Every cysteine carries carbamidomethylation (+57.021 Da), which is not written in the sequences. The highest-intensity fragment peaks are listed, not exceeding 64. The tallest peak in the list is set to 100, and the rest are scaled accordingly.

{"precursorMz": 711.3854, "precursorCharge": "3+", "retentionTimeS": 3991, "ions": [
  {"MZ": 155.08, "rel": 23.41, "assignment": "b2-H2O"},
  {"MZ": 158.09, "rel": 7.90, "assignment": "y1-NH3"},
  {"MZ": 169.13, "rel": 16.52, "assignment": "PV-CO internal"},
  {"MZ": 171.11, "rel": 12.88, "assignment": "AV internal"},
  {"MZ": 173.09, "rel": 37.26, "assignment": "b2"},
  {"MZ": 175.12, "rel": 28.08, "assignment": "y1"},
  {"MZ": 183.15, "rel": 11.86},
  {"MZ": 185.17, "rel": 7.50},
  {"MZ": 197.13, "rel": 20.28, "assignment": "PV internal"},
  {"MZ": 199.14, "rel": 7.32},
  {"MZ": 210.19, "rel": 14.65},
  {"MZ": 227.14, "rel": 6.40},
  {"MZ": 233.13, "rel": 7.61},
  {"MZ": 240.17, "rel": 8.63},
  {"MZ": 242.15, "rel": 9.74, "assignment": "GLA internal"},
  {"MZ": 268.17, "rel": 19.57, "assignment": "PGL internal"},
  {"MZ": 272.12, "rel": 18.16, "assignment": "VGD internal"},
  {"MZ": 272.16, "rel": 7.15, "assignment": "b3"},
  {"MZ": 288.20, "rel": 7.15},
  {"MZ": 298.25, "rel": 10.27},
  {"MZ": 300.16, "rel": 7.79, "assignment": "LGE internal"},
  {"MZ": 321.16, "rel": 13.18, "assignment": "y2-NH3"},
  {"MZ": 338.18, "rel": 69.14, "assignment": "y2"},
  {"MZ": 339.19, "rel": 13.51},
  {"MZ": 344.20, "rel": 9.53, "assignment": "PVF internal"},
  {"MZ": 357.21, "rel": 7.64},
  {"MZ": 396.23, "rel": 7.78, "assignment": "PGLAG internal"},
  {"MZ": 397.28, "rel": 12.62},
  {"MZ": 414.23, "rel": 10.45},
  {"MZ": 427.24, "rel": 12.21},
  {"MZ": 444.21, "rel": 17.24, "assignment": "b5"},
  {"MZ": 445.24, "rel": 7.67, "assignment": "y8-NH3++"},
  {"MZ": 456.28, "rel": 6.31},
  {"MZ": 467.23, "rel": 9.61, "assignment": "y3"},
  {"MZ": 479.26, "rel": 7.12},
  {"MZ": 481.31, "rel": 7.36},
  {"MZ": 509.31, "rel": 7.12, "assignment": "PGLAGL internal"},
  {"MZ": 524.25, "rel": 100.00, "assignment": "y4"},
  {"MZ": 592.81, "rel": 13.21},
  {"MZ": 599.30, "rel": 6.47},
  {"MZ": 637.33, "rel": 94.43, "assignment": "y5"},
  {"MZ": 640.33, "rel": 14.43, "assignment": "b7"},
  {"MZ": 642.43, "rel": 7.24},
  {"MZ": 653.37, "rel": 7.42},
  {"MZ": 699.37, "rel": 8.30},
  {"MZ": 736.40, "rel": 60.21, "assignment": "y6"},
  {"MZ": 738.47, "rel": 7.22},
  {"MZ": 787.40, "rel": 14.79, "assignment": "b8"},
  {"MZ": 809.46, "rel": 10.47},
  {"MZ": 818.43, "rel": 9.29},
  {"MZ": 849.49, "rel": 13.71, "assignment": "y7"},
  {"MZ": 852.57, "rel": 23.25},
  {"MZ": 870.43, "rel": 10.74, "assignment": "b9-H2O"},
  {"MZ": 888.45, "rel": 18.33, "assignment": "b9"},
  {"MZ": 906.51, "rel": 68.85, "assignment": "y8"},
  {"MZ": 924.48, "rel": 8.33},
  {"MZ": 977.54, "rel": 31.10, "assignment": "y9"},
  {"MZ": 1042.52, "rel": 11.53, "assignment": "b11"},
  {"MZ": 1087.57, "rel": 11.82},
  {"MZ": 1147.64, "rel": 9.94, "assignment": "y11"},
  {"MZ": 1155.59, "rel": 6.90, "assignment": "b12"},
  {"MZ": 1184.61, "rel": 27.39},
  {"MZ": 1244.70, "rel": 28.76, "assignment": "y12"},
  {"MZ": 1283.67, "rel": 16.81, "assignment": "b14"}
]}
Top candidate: TAVGDPVFTPGLAGLVLGEYR - secure
PTMs: none; Elemental formula: C98H154N24O29; Monoisotopic mass: 2131.1314 Da; Matched intensity: 74%; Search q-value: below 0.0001

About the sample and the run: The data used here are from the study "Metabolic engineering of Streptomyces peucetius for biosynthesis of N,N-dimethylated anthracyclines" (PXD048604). Sample origin: Streptomyces peucetius subsp. caesius. The proteins had been digested by trypsin. Peptides were fragmented with HCD and the spectra were recorded on Q Exactive HF.